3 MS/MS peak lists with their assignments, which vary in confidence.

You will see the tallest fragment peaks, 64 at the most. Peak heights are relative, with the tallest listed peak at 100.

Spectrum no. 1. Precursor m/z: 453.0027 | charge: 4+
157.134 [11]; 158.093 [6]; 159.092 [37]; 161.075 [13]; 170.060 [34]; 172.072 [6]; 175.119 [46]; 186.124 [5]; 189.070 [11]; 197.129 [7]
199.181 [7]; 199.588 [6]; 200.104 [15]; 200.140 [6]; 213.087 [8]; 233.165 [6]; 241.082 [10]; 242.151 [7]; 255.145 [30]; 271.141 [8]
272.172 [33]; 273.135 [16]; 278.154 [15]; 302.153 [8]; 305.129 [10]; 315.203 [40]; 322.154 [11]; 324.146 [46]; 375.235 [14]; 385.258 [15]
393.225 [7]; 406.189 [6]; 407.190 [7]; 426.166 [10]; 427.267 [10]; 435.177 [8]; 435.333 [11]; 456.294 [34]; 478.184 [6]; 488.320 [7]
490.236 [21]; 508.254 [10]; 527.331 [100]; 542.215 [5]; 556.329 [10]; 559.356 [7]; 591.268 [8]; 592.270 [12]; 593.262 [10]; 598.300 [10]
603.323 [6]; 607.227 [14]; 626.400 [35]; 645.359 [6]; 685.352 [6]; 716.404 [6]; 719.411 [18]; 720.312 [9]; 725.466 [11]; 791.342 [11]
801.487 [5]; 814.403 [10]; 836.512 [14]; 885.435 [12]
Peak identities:
175.119	y1 +R
272.172	y2 +P
385.258	y3 +L
456.294	y4 +A
527.331	y5 +A
626.400	y6 +V
725.466	y7 +V
427.267	b3 +K(+57.02)IQ
685.352	b5 +EE
814.403	b6 +E
885.435	b7 +A
158.093	y1-NH3
255.145	y2-NH3
242.151	int. VAA
271.141	int. AAQ
Proposed sequence: K(+57.02)IQEEEAAQVVAALPR (confidence 55%) / (+57.02)-KIQEEEAAQVVAALPR (confidence 35%)
Same sequence; the site is what is uncertain.
Measured neutral mass: 1807.982 Da

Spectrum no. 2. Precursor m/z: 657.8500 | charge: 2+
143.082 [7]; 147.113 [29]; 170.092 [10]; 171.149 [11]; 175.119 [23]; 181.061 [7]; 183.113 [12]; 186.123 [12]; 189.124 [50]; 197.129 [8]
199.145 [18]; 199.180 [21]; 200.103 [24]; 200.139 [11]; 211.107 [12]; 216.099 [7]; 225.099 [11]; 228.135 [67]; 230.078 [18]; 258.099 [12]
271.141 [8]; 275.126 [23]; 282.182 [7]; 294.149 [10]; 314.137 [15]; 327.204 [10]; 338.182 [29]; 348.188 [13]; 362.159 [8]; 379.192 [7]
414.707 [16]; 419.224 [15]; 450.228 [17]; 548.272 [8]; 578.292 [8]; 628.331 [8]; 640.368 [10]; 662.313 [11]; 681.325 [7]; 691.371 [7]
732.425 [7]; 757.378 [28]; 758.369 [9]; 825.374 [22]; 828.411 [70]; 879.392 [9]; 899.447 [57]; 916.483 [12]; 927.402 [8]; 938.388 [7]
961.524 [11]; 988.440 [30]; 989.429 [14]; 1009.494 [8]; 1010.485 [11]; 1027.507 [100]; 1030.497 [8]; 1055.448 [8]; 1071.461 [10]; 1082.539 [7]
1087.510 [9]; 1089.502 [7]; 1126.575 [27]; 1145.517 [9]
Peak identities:
189.124	y2 +VA
628.331	b5
757.378	b6 +E
379.192	b6++
828.411	b7 +A
414.707	b7++
899.447	b8 +A
450.228	b8++
1027.507	b9 +Q
1126.575	b10 +V
1009.494	b9-H2O
1010.485	b9-NH3
271.141	int. AAQ
327.204	int. QVV
Proposed sequence: KIQEEEAAQVVA (confidence 99%)
Formula: C56H95N15O21 | Mass error: +2.1 ppm | Measured neutral mass: 1313.685 Da | Order not shown by the fragments: K1-E5, V11-A12

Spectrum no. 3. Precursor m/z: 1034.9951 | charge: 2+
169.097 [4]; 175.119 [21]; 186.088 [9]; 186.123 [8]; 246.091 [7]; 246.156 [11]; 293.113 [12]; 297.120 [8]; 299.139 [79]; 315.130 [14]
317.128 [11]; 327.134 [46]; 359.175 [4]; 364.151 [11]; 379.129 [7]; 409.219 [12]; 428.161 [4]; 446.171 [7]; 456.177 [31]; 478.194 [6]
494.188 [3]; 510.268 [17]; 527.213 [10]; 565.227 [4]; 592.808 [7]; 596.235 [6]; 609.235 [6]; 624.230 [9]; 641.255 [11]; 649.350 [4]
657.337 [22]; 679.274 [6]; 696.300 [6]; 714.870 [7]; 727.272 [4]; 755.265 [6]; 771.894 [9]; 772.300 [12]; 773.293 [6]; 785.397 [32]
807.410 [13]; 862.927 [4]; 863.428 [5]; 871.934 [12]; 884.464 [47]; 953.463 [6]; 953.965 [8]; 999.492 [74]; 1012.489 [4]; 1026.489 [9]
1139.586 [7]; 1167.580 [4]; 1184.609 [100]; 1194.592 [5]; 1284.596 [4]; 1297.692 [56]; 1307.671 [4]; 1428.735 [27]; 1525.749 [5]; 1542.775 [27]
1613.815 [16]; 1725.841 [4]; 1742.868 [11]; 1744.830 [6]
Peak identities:
175.119	y1 +R
246.156	y2 +A
409.219	y3 +Y
510.268	y4 +T
657.337	y5 +F
785.397	y6 +Q
884.464	y7 +V
999.492	y8 +D
1184.609	y9 +K(+57.02)
592.808	y9++
1297.692	y10 +I
649.350	y10++
1428.735	y11 +M
714.870	y11++
1542.775	y12 +N
771.894	y12++
1613.815	y13 +A
807.410	y13++
1742.868	y14 +E
871.934	y14++
953.463	y15++ +Y
327.134	b2 +YY
456.177	b3 +E
527.213	b4 +A
641.255	b5 +N
772.300	b6 +M
1284.596	b10
1167.580	y9-NH3
1525.749	y12-NH3
1725.841	y14-NH3
862.927	y14-H2O++
624.230	b5-NH3
755.265	b6-NH3
299.139	a2
1026.489	precursor-NH3++
186.088	int. AN
246.091	int. NM
293.113	int. YE
297.120	int. EAN-H2O
315.130	int. EAN
317.128	int. ANM
359.175	int. NMI
364.151	int. YEA
446.171	int. EANM
478.194	int. YEAN
863.428	y14-H2O++ 13C
953.965	y15++ 13C
Proposed sequence: YYEANMIK(+57.02)DVQFTYAR (confidence 90%)
Formula: C94H137N23O28S | Mass error: +1.6 ppm | Measured neutral mass: 2067.976 Da | Order not shown by the fragments: none

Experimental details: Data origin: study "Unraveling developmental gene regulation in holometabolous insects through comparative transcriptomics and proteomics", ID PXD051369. Biological source: Bombyx mori. Experimental condition: material: whole animal; time: egg, freshly laid (white); stage: egg. Digest: trypsin. The measurements used Orbitrap Exploris 480 as the mass spectrometer and HCD for fragmentation.